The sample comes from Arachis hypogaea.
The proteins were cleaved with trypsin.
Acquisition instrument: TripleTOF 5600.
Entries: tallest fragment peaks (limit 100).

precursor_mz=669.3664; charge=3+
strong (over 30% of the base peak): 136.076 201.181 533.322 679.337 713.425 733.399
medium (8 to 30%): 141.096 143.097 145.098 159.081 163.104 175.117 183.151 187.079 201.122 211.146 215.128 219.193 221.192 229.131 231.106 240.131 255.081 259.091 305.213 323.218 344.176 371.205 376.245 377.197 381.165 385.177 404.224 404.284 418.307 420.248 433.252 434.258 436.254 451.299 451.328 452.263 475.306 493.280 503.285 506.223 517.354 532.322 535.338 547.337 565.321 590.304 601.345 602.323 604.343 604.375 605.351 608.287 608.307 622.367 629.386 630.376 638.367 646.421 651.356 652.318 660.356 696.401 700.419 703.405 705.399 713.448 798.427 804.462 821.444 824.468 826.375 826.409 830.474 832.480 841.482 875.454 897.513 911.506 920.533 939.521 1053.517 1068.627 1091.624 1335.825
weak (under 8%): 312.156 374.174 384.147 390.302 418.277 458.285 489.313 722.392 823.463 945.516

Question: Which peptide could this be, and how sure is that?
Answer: [iTRAQ8plex]-MGNAFLNLQPLVSAAR, 90%

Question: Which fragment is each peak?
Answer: 175.117 y1; 404.224 y4; 503.285 y5; 713.425 y7; 841.482 y8; 1068.627 y10; 700.419 y13^2+; 436.254 b1; 493.280 b2; 229.131 y2-17; 696.401 y7-17; 823.463 y8-18; 824.468 y8-17; 660.356 b4-18; 305.213 cleaved tag

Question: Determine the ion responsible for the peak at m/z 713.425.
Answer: The ion y7 accounts for m/z 713.425: the last 7 residues (PLVSAAR), charge 1+.

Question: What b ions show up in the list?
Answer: b1 and b2.

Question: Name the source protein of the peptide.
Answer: C2 domain-containing protein (Ahy_B04g069689, A0A444ZDA9), residues 83 to 98.

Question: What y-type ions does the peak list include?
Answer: y1, y4, y5, y7, y8, y10 and y13.